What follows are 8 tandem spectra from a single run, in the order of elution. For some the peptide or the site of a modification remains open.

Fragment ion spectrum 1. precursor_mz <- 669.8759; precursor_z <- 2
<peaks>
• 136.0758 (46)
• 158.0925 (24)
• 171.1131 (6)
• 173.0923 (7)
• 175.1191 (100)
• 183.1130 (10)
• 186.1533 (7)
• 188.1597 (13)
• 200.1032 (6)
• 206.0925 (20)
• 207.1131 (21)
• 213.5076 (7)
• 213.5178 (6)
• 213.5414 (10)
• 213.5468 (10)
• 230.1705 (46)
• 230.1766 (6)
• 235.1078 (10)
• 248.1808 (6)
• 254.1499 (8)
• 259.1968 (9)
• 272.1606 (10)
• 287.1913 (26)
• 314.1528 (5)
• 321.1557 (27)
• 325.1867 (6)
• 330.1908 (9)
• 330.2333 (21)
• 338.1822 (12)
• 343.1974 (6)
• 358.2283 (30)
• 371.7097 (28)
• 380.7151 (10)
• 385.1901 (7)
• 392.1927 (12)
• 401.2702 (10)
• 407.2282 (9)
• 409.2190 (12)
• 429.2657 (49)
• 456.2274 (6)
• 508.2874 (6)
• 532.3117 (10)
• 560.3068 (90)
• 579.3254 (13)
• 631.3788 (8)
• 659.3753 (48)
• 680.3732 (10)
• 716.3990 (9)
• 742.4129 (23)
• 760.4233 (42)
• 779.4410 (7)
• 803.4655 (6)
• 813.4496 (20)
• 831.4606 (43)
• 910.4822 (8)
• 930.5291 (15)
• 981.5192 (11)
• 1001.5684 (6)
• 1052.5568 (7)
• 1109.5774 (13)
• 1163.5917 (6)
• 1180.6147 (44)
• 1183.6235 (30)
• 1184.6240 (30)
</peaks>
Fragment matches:
m/z 175.1191: y(1)
m/z 338.1822: y(2)
m/z 409.2190: y(3)
m/z 508.2874: y(4)
m/z 579.3254: y(5)
m/z 680.3732: y(6)
m/z 779.4410: y(7)
m/z 910.4822: y(8)
m/z 981.5192: y(9)
m/z 1052.5568: y(10)
m/z 287.1913: b(1)
m/z 358.2283: b(2)
m/z 429.2657: b(3)
m/z 560.3068: b(4)
m/z 659.3753: b(5)
m/z 760.4233: b(6)
m/z 831.4606: b(7)
m/z 930.5291: b(8)
m/z 1001.5684: b(9)
m/z 158.0925: y(1)-NH3
m/z 321.1557: y(2)-NH3
m/z 392.1927: y(3)-NH3
m/z 742.4129: b(6)-H2O
m/z 813.4496: b(7)-H2O
m/z 259.1968: a(1)
m/z 330.2333: a(2)
m/z 401.2702: a(3)
m/z 532.3117: a(4)
m/z 631.3788: a(5)
m/z 803.4655: a(7)
m/z 171.1131: int(AV)
m/z 173.0923: int(TA)
m/z 207.1131: int(AY-CO)
m/z 235.1078: int(AY)
m/z 254.1499: int(VTA-H2O)
m/z 272.1606: int(VTA)
m/z 343.1974: int(TAVA)
m/z 136.0758: immonium Y
m/z 230.1705: whole tag
Top hit: [TMT6plex]-GAAMVTAVAYR
Estimated probability: 0.99
Mods: a TMT 6/10/11-plex tag on the N-terminus | Intensity explained: 74% | Order not shown by the fragments: none

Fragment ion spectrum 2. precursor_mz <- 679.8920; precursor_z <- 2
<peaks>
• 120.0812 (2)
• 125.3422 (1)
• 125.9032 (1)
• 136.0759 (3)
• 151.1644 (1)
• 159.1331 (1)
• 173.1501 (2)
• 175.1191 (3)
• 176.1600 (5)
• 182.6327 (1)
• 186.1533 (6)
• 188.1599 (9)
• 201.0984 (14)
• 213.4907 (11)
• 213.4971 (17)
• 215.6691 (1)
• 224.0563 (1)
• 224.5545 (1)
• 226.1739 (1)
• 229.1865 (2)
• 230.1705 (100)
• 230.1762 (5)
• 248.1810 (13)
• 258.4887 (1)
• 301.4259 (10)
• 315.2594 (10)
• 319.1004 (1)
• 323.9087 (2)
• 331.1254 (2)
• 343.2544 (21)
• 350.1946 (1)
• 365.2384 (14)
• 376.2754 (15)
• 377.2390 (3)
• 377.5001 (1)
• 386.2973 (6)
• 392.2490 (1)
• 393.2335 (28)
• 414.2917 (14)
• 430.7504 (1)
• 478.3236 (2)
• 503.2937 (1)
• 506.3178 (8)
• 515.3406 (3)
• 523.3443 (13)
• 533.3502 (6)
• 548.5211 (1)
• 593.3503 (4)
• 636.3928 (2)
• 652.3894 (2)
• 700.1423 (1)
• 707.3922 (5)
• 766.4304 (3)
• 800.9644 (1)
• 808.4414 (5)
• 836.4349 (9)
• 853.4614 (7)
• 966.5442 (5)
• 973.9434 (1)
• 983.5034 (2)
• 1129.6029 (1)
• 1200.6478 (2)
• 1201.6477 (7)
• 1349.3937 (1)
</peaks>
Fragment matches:
m/z 376.2754: y(1)
m/z 523.3443: y(2)
m/z 652.3894: y(3)
m/z 766.4304: y(4)
m/z 853.4614: y(5)
m/z 966.5442: y(6)
m/z 393.2335: b(1)
m/z 506.3178: b(2)
m/z 593.3503: b(3)
m/z 707.3922: b(4)
m/z 836.4349: b(5)
m/z 983.5034: b(6)
m/z 365.2384: a(1)
m/z 478.3236: a(2)
m/z 808.4414: a(5)
m/z 331.1254: int(SNE)
m/z 120.0812: immonium F
m/z 136.0759: immonium Y
m/z 230.1705: whole tag
Top hit: [TMT6plex]-YLSNEFK[TMT6plex]
Estimated probability: 0.99
Mods: a TMT 6/10/11-plex tag on the N-terminus and a TMT 6/10/11-plex tag on K7 | Intensity explained: 53% | Order not shown by the fragments: none

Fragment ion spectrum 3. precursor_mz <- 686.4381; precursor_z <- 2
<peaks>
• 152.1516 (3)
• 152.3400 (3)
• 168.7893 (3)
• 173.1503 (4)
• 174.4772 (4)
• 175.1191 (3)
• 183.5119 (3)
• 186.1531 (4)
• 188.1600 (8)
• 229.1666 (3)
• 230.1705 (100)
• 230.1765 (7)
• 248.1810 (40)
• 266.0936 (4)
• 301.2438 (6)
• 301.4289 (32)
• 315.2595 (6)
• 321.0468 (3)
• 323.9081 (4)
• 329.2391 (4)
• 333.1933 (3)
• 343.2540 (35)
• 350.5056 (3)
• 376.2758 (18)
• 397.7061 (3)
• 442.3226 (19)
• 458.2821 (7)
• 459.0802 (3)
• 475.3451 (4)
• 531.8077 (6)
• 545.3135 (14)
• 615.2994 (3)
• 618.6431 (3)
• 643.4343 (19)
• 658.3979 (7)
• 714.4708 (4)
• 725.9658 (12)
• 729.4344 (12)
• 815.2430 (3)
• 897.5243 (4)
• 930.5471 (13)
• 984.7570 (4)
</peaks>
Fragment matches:
m/z 376.2758: y(1)
m/z 475.3451: y(2)
m/z 643.4343: y(4)
m/z 714.4708: y(5)
m/z 329.2391: b(1)
m/z 458.2821: b(2)
m/z 545.3135: b(3)
m/z 658.3979: b(4)
m/z 729.4344: b(5)
m/z 897.5243: b(7)
m/z 301.2438: a(1)
m/z 230.1705: whole tag
Top hit: [TMT6plex]-VESLAPAVK[TMT6plex]
Estimated probability: 0.99
Mods: a TMT 6/10/11-plex tag on the N-terminus and a TMT 6/10/11-plex tag on K9 | Intensity explained: 45% | Order not shown by the fragments: P6-A7

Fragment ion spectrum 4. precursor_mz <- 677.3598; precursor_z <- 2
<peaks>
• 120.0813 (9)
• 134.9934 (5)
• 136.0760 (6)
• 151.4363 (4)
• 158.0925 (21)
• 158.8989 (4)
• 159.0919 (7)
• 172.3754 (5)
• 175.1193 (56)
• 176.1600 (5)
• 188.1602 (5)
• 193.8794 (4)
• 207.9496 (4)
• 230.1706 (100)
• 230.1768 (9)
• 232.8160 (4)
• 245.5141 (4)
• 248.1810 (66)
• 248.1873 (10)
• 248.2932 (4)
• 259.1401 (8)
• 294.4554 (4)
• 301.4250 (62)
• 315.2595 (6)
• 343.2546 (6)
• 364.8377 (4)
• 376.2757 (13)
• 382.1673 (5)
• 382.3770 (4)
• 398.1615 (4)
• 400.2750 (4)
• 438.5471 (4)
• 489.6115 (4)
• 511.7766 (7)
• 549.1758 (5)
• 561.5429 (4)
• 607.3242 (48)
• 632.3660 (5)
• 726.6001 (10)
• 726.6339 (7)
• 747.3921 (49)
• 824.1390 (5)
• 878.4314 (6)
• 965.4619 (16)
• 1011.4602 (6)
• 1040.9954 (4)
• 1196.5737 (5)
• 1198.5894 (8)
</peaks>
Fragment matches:
m/z 175.1193: y(1)
m/z 607.3242: y(5)
m/z 1011.4602: y(9)
m/z 343.2546: b(1)
m/z 400.2750: b(2)
m/z 632.3660: b(4)
m/z 747.3921: b(5)
m/z 878.4314: b(6)
m/z 965.4619: b(7)
m/z 158.0925: y(1)-NH3
m/z 259.1401: y(2)-NH3
m/z 315.2595: a(1)
m/z 230.1706: whole tag
Top hit: [TMT6plex]-LGTMDMSITR
Estimated probability: 0.99
Mods: a TMT 6/10/11-plex tag on the N-terminus | Intensity explained: 52% | Order not shown by the fragments: T3-M4, I8-T9

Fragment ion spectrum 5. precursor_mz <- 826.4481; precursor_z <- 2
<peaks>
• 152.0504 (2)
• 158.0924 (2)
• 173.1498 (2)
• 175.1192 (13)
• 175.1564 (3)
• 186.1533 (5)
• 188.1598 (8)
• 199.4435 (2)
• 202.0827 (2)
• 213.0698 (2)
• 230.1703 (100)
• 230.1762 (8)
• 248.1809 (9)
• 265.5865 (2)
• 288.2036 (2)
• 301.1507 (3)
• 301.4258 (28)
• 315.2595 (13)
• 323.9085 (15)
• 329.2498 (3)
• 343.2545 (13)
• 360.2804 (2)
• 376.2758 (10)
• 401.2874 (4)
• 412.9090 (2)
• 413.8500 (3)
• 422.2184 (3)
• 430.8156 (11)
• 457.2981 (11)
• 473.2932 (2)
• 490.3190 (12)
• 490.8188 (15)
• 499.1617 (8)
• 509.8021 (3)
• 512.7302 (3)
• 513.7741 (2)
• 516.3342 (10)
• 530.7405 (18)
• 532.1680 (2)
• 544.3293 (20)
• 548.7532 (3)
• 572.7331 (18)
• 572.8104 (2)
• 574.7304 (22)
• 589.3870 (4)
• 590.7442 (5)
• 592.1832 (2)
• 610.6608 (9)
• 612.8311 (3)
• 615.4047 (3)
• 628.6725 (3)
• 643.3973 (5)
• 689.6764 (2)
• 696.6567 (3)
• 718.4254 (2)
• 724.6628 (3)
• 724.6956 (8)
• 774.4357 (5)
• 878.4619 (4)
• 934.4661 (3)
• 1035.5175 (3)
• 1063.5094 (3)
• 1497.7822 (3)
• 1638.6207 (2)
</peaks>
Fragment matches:
m/z 376.2758: y(1)
m/z 490.3190: y(2)
m/z 589.3870: y(3)
m/z 718.4254: y(4)
m/z 878.4619: y(5)
m/z 343.2545: b(1)
m/z 457.2981: b(2)
m/z 544.3293: b(3)
m/z 643.3973: b(4)
m/z 774.4357: b(5)
m/z 934.4661: b(6)
m/z 1063.5094: b(7)
m/z 473.2932: y(2)-NH3
m/z 315.2595: a(1)
m/z 516.3342: a(3)
m/z 615.4047: a(4)
m/z 1035.5175: a(7)
m/z 301.1507: int(NSV)
m/z 230.1703: whole tag
Top hit: [TMT6plex]-INSVMC[Carbamidomethyl]EVNK[TMT6plex]
Estimated probability: 0.99
Mods: a TMT 6/10/11-plex tag on the N-terminus, carbamidomethylation on C6 and a TMT 6/10/11-plex tag on K10 | Intensity explained: 45% | Order not shown by the fragments: none

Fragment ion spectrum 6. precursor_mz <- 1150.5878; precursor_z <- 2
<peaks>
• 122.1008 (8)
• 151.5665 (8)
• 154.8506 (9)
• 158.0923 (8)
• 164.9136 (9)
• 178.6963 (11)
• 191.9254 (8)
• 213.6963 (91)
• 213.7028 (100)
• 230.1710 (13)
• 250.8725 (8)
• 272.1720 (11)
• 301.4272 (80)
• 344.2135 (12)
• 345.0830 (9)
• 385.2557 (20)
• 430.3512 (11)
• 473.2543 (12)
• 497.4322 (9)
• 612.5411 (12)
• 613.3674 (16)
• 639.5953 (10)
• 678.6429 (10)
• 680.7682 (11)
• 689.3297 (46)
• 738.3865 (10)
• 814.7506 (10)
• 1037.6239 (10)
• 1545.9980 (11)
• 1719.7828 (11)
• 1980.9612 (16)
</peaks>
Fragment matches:
m/z 272.1720: y(2)
m/z 385.2557: y(3)
m/z 613.3674: y(5)
m/z 344.2135: b(1)
m/z 473.2543: b(2)
m/z 689.3297: b(4)
m/z 158.0923: y(1)-NH3
m/z 230.1710: whole tag
Top hit: [TMT6plex]-NETDESQIQLAGGDVELPR
Estimated probability: 0.90
Mods: a TMT 6/10/11-plex tag on the N-terminus | Intensity explained: 22% | Order not shown by the fragments: T3-D4, E5-D14, V15-E16, P18-R19

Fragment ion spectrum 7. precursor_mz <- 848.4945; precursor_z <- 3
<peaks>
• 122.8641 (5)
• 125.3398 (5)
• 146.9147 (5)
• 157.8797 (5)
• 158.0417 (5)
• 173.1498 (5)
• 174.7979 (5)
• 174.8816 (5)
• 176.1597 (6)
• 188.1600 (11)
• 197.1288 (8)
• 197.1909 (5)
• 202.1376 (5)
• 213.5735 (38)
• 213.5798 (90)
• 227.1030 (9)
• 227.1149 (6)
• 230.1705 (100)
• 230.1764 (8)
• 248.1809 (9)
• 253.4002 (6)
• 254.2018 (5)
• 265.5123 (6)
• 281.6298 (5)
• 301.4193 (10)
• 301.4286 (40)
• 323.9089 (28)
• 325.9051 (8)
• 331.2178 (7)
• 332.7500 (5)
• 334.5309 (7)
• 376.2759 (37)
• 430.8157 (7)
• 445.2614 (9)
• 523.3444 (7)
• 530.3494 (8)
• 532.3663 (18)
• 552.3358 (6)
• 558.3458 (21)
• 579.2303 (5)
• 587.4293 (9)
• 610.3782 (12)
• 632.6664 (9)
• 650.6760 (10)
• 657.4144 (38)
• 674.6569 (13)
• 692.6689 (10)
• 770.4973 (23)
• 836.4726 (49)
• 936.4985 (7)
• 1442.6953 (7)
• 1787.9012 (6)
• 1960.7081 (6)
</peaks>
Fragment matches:
m/z 376.2759: y(1)
m/z 523.3444: y(2)
m/z 610.3782: y(3)
m/z 836.4726: y(5)
m/z 331.2178: b(1)
m/z 445.2614: b(3)
m/z 558.3458: b(4)
m/z 657.4144: b(5)
m/z 770.4973: b(6)
m/z 530.3494: a(4)
m/z 230.1705: whole tag
Top hit: [TMT6plex]-TGGLVISRPVLQQEPESFK[TMT6plex]
Estimated probability: 0.99
Mods: a TMT 6/10/11-plex tag on the N-terminus and a TMT 6/10/11-plex tag on K19 | Intensity explained: 40% | Order not shown by the fragments: S7-E14, P15-E16

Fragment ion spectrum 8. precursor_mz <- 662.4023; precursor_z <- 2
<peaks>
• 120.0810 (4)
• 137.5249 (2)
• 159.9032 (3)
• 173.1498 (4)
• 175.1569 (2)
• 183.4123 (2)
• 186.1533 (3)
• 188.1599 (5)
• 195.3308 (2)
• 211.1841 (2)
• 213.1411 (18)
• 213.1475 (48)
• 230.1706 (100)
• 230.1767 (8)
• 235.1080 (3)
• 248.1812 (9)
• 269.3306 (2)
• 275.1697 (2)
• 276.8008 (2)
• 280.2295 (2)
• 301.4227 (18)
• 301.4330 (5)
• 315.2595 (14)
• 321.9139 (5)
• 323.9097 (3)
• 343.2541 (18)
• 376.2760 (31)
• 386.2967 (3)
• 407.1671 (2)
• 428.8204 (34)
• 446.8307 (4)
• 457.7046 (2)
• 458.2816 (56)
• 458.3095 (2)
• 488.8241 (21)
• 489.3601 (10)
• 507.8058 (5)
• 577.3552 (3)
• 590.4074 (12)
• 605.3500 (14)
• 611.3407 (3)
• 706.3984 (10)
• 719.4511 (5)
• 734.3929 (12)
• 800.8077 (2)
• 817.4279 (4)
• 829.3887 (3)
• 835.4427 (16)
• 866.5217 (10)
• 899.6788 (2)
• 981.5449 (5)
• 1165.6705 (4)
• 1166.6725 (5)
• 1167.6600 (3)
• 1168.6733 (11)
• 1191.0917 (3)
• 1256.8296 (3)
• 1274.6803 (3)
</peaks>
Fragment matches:
m/z 376.2760: y(1)
m/z 489.3601: y(2)
m/z 590.4074: y(3)
m/z 719.4511: y(4)
m/z 866.5217: y(5)
m/z 981.5449: y(6)
m/z 343.2541: b(1)
m/z 458.2816: b(2)
m/z 605.3500: b(3)
m/z 734.3929: b(4)
m/z 835.4427: b(5)
m/z 817.4279: b(5)-H2O
m/z 315.2595: a(1)
m/z 577.3552: a(3)
m/z 706.3984: a(4)
m/z 120.0810: immonium F
m/z 230.1706: whole tag
Top hit: [TMT6plex]-LDFETLK[TMT6plex]
Estimated probability: 0.60
Lower-ranked matches: [TMT6plex]-IDFETLK[TMT6plex] (0.35)
The I/L forms fit the peaks equally well.

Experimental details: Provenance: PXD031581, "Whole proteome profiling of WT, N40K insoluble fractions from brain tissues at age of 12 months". Organism(s): Mus musculus. Insoluble proteome of hippocampus from 12-month-old wild-type and N40K transgenic mice (splicing-related Alzheimer's disease model) was profiled to find protein changes in insoluble fractions. Samples were TMT-multiplexed and fractionated by basic pH reverse-phase chromatography before LC-MS/MS. Sample conditions: run type: fraction series; material: hippocampus; time: 12 months of age; extract: RIPA-insoluble fraction (8 M urea, 2% SDS); tmt mix: wild type and N40K transgenic; fraction: 15. Peptides were generated by digestion with trypsin. Acquisition: HCD on Q Exactive HF.